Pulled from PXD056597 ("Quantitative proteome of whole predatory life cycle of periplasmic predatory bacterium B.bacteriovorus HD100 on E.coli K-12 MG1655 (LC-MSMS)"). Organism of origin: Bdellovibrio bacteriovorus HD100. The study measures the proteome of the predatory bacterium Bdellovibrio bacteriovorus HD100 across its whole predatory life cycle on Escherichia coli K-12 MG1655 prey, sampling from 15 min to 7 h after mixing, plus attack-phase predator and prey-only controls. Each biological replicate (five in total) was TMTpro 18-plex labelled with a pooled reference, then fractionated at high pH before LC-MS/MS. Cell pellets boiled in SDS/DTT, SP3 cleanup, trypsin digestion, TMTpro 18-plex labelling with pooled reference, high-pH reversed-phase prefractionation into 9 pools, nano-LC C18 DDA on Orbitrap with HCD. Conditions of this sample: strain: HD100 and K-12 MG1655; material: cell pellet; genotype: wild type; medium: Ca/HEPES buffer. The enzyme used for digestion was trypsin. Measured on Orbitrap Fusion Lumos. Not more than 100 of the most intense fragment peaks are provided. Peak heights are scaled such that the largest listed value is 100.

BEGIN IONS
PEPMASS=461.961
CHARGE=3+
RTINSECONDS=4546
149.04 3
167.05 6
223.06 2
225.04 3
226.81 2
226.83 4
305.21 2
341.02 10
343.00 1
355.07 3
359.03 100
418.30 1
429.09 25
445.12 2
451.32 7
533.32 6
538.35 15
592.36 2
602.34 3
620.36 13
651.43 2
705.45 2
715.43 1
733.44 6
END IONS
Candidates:
- [TMTpro]-LDSILSK[TMTpro], good, 95%
Formula: C50[13C]14H112N10[15N]4O18; Monoisotopic mass: 1382.8630 Da; Matched intensity: 27%; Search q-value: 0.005; Precursor neutral mass: 1382.861 Da; Order taken from the database: none
Annotation: cleaved tag (305.21) | b1 (418.30) | y1 (451.32) | b2 (533.32) | y2 (538.35) | a3 (592.36) | b3-H2O (602.34) | b3 (620.36) | y3 (651.43) | a4 (705.45) | b4-H2O (715.43) | b4 (733.44)